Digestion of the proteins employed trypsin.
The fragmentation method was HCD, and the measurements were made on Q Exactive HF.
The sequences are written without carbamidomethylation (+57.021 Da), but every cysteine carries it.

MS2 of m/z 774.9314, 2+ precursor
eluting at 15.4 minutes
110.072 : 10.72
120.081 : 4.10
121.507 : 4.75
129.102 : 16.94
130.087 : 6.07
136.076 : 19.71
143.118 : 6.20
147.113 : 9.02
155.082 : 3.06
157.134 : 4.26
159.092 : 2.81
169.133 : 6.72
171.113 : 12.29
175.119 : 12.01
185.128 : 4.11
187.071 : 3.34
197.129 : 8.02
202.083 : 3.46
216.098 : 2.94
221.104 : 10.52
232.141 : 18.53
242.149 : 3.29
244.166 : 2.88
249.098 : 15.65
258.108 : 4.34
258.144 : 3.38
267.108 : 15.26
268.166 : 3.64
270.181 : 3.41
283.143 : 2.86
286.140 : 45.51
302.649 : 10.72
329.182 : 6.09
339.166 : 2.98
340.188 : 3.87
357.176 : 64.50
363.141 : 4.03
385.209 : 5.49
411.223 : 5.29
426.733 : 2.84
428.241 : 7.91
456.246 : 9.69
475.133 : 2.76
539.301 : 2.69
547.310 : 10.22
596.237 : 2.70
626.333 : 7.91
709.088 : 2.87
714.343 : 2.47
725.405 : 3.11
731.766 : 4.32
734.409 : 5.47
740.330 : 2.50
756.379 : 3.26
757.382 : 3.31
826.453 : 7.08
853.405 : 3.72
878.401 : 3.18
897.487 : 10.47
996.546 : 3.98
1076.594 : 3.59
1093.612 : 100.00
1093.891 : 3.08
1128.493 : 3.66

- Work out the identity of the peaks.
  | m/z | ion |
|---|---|
| 110.072 | imm H |
| 143.118 | VA-CO internal |
| 169.133 | VP-CO internal |
| 171.113 | VA internal |
| 175.119 | y1 |
| 187.071 | b2 |
| 197.129 | VP internal |
| 258.144 | a3 |
| 268.166 | AVP internal |
| 270.181 | VAV internal |
| 286.140 | b3 |
| 329.182 | a4 |
| 339.166 | b4-H2O |
| 357.176 | b4 |
| 385.209 | DVAV internal |
| 456.246 | b5 |
| 539.301 | y5 |
| 547.310 | y11^2 |
| 626.333 | y6 |
| 725.405 | y7 |
| 826.453 | y8 |
| 897.487 | y9 |
| 1076.594 | y11-NH3 |
| 1093.612 | y11 |

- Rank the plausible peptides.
  ADVAVPVATVSGVHAR
Confidence: firm, 99%

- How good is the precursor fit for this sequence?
  Using the theoretical m/z of 774.9283, one obtains an error of +4.0 ppm.

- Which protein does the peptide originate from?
  FHA domain-containing protein (LOC100835270, I1INP0), residues 121 to 136.

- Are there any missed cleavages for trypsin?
  No site was missed.